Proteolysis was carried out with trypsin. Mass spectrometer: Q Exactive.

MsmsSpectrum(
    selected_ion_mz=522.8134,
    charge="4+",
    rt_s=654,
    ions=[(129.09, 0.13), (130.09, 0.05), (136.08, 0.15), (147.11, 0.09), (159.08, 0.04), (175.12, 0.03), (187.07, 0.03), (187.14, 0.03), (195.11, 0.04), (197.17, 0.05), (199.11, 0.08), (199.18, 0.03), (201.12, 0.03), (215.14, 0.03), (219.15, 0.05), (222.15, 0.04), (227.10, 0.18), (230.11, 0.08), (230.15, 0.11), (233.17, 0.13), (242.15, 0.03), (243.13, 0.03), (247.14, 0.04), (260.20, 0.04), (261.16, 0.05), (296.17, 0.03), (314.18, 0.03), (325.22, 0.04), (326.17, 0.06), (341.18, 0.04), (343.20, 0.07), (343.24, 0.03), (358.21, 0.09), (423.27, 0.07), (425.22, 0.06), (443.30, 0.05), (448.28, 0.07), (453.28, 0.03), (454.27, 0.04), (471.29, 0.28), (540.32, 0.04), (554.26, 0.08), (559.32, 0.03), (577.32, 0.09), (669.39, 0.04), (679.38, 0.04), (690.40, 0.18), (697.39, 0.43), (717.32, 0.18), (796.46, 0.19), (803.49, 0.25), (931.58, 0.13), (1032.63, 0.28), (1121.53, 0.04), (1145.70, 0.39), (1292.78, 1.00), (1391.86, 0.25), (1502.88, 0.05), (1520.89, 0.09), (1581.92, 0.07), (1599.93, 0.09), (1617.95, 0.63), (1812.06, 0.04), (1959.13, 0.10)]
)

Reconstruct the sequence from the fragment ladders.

Precursor at m/z 522.8134 and 4+, hence neutral mass 2087.224 Da.

y ions read from the C-terminal end; the starting point is water plus a proton (19.018):
y1 147.11: +128.09 = K
y2 260.20: +113.09 = L/I
y4 448.28: +188.08 = a gap that fits G + M, or S + T (order open)
y5 577.32: +129.04 = E
y6 690.40: +113.08 = L/I
y7 803.49: +113.09 = L/I
y8 931.58: +128.09 = K
y9 1032.63: +101.05 = T
y11 1292.78: +260.15 = a gap that fits F + L/I (order open)
y12 1391.86: +99.08 = V
y13 1520.89: +129.03 = E
y14 1617.95: +97.06 = P
End of the y ladder to MH+: 470.28 = an unassigned stretch

b fragments, read from the N-terminus, starting with one proton (1.007):
b2 230.15: +229.14 = a gap that fits K + T (order open)
b3 358.21: +128.06 = Q
b4 471.29: +113.08 = L/I
b6 697.39: +226.10 = a gap that fits E + P (order open)
b7 796.46: +99.07 = V

These singly charged ions give only part of the sequence: [gap 229.14]QLPEV[gap 260.15]TKLLE[gap 188.08]LK. I and L are not distinguished.

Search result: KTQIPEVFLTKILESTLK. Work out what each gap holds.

Gap 229.14 -> KT (229.143)
Gap 260.15 -> FL (260.152)
Gap 188.08 -> ST (188.080)
Calculated mass 2087.224 Da; observed 2087.224 Da.

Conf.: 0.99
Explained peaks: y1+ at 147.11 | y2+ at 260.20 | y4+ at 448.28 | y5+ at 577.32 | y6+ at 690.40 | y7+ at 803.49 | y8+ at 931.58 | y9+ at 1032.63 | y11+ at 1292.78 | y12+ at 1391.86 | y13+ at 1520.89 | y14+ at 1617.95 | b2+ at 230.15 | b3+ at 358.21 | b4+ at 471.29 | b6+ at 697.39 | b7+ at 796.46 | y1-NH3+ at 130.09 | y3-H2O+ at 343.24 | y13-H2O+ at 1502.88 | y14-H2O+ at 1599.93 | b3-NH3+ at 341.18 | b4-H2O+ at 453.28 | b4-NH3+ at 454.27 | b6-H2O+ at 679.38 | a4+ at 443.30 | int LT-CO at 187.14 | int PE-CO at 199.11 | int LT at 215.14 | int VF-CO at 219.15 | int PE at 227.10 | int TQ at 230.11 | int FL-CO at 233.17 | int QI at 242.15 | int LE at 243.13 | int VF at 247.14 | int FL at 261.16 | int PEV at 326.17 | int TQI at 343.20
Probable second peptide in the scan: DAFLGSFLYEYSR, 3+, precursor 523.25. Ions: y1+ at 175.12 | b2+ at 187.07 | y3+ at 425.22 | y4+ at 554.26 | y5+ at 717.32 | y9+ at 1121.53